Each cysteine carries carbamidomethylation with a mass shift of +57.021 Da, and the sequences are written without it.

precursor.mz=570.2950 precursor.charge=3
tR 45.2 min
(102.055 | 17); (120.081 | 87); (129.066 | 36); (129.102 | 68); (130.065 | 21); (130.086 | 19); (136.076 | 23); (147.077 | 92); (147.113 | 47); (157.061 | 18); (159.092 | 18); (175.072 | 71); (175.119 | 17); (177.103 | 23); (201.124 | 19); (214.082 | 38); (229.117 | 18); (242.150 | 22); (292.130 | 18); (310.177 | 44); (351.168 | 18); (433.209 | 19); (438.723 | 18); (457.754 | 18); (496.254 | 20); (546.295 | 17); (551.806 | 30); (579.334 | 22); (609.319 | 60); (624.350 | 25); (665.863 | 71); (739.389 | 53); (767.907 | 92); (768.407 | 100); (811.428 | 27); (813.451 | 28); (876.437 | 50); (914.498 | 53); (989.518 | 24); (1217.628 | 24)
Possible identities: {"SSGFIDLLHDKWYK": 0.99}
Formula: C81H117N19O22 | Calculated monoisotopic mass: 1707.8621 Da | Error: +0.7 ppm | Bonds covered: 11 of 13 | Residues the ladder does not order: G3-F4, H9-D10
What each peak is: [(768.407, "y12²⁺ M+1"), (767.907, "y12²⁺"), (147.077, "a2"), (120.081, "imm. F"), (175.072, "b2"), (665.863, "y10²⁺"), (129.102, "y1-H2O"), (609.319, "y9²⁺"), (876.437, "y6"), (147.113, "y1"), (310.177, "y2"), (214.082, "b3-H2O"), (551.806, "y8²⁺"), (811.428, "y13²⁺"), (624.350, "y4"), (1217.628, "y9"), (989.518, "y7"), (136.076, "imm. Y"), (496.254, "y3"), (201.124, "int. ID-CO"), (130.086, "y1-NH3"), (433.209, "int. GFID"), (159.092, "imm. W"), (229.117, "int. ID"), (157.061, "b2-H2O"), (438.723, "y6²⁺"), (292.130, "int. SGF")]

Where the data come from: Sample conditions: run type: standard. Fragmentation technique: HCD. The sample consists of synthetic peptides.